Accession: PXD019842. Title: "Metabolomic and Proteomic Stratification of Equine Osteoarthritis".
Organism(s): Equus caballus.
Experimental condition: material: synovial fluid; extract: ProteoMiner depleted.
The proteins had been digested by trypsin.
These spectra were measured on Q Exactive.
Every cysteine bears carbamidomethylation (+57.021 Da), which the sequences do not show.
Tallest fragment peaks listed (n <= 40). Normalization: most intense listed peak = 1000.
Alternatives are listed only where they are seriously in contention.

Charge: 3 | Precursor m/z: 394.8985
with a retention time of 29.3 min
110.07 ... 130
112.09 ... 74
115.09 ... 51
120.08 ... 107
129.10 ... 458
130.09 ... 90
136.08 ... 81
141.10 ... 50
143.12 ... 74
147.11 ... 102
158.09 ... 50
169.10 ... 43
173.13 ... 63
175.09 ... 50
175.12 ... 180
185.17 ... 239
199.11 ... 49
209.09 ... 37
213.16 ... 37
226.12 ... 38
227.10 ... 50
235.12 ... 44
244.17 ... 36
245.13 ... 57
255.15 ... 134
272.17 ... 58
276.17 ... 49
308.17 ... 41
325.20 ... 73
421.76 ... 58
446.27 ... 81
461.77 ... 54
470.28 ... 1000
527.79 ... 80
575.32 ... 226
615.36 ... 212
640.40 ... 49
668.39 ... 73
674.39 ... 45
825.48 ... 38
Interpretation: KDPARPFVPR
Confidence: high, 99%
Lower-ranked matches: none close
Mods: none; Calculated monoisotopic mass: 1181.6669 Da; Precursor error: +5.7 ppm; Cleavages seen: 6 of 9; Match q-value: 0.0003; Source protein: Alpha-1,4 glucan phosphorylase (PYGB, F6ZD04); Neutral mass: 1181.674 Da
Explained peaks: y1 at 175.12; y2 at 272.17; y5 at 615.36; y7++ at 421.76; y8++ at 470.28; y9++ at 527.79; y1-NH3 at 158.09; y2-NH3 at 255.15; y7-NH3 at 825.48; y8-NH3++ at 461.77; b2-H2O at 226.12; b2-NH3 at 227.10; PA-CO internal at 141.10; PA internal at 169.10; PAR internal at 325.20; PARPFV internal at 668.39; Imm-R-NH3 at 112.09; Imm-F at 120.08